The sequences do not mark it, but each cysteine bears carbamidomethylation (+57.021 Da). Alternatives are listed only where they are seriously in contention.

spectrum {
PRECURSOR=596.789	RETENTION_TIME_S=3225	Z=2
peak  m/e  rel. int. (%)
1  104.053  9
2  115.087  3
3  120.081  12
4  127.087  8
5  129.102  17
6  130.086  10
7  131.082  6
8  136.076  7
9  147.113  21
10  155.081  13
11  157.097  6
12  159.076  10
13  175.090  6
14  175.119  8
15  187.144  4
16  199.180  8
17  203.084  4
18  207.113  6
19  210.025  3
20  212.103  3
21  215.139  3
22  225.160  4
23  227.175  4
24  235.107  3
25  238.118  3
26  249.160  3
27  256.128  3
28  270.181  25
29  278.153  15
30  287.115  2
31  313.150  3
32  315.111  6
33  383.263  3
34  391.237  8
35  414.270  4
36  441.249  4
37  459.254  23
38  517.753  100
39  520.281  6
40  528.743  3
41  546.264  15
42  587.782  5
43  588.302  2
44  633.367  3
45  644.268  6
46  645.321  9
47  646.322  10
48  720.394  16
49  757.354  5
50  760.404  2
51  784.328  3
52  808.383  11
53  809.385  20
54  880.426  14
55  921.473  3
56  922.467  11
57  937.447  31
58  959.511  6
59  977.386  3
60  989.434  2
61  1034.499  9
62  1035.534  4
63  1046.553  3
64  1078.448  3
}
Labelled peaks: imm M = 104.05, int(GP-28) = 127.09, y1-18 = 129.10, y1-17 = 130.09, a2 = 131.08, y1 = 147.11, int(GP) = 155.08, b2 = 159.08, int(GPG) = 212.10, b3-18 = 238.12, b3 = 256.13, y2 = 278.15, b4 = 313.15, int(PGC) = 315.11, y3 = 391.24, y9(2+) = 517.75, y4 = 520.28, y10(2+) = 546.26, precursor-18(2+) = 587.78, y5 = 633.37, int(PGCSIE) = 644.27, y6 = 720.39, b8-18 = 784.33, y7 = 880.43, y8 = 937.45, y9 = 1034.50
Proposed sequence: TGPGCSIEIMK - 99%
Modified residues: only the fixed ones
Monoisotopic mass: 1191.5628 Da
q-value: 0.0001
Precursor neutral mass: 1191.563 Da
Order taken from the database: none
Probably co-isolated: GVILYGEPGTGK/2 at m/z 595.82, with b2 = 157.10, b3 = 270.18, b4 = 383.26, y5 = 459.25, y6 = 588.30, y7 = 645.32, y8 = 808.38

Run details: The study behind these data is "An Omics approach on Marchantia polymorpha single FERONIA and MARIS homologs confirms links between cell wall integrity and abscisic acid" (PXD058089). In terms of species, the sample is from Marchantia polymorpha. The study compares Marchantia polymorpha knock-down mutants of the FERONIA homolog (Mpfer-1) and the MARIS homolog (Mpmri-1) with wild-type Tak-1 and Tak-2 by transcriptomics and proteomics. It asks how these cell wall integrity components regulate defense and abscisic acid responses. Conditions of this sample: run type: fraction series; material: thallus with rhizoids; pooled conditions: Tak-1, Tak-2, Mpfer-1, Mpmri-1; extract: strong cation exchange fractionation; fraction: SCX fraction 5. Protease: trypsin. Spectra were recorded on Q Exactive Plus using HCD fragmentation.